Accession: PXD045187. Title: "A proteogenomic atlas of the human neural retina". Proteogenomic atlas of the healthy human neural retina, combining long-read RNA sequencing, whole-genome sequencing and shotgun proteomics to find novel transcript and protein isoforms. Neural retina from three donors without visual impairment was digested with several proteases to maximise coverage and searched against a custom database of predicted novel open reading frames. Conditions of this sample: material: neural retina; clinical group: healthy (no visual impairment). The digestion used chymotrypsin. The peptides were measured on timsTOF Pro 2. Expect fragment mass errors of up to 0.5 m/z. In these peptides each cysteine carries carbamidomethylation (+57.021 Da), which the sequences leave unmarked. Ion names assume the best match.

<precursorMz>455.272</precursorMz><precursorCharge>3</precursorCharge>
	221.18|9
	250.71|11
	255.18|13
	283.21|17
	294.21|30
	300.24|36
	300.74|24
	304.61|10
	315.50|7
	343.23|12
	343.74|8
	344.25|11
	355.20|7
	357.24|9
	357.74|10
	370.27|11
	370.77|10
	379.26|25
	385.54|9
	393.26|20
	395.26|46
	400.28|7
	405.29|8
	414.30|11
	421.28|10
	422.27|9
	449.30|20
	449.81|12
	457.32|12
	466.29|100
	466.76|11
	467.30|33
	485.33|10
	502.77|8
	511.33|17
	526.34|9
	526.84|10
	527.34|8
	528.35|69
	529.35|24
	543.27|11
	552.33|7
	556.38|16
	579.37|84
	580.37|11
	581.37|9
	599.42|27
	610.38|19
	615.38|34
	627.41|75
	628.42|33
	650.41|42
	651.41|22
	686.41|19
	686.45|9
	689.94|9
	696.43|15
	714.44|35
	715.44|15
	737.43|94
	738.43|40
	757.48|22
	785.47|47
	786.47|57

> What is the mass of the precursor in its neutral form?
M = (m/z − 1.00728) × 3 = 1362.794 Da.

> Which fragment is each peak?
y2 +KF at 294.21, y3 +T at 395.26, y4 +A at 466.29, y5 +I at 579.37, y6 +A at 650.41, y7 +S at 737.43, b4 at 457.32, b5 +A at 528.35, b6 +V at 627.41, b7 +S at 714.44, b8 +A at 785.47, b8++ at 393.26, b9++ +I at 449.81, b9+++ at 300.24, b10++ +A at 485.33, b12+++ +TK at 400.28, b5-NH3 at 511.33, b7-H2O at 696.43, b7++ or b11+++ at 357.74, b5 iso1 at 529.35, y5 iso1 at 580.37, b6 iso1 at 628.42, y6 iso1 at 651.41, b7 iso1 at 715.44, y7 iso1 at 738.43

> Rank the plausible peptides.
KRTAAVSAIATKF
Confidence: 99%

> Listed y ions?
y2, y3, y4, y5, y6 and y7.

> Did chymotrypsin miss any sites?
The peptide contains none.

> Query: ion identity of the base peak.
What appears at m/z 466.29 is y4, namely the last 4 residues (ATKF), charge 1+.

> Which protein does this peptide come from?
Ketimine reductase mu-crystallin (CRYM, Q14894), residues 118 to 130.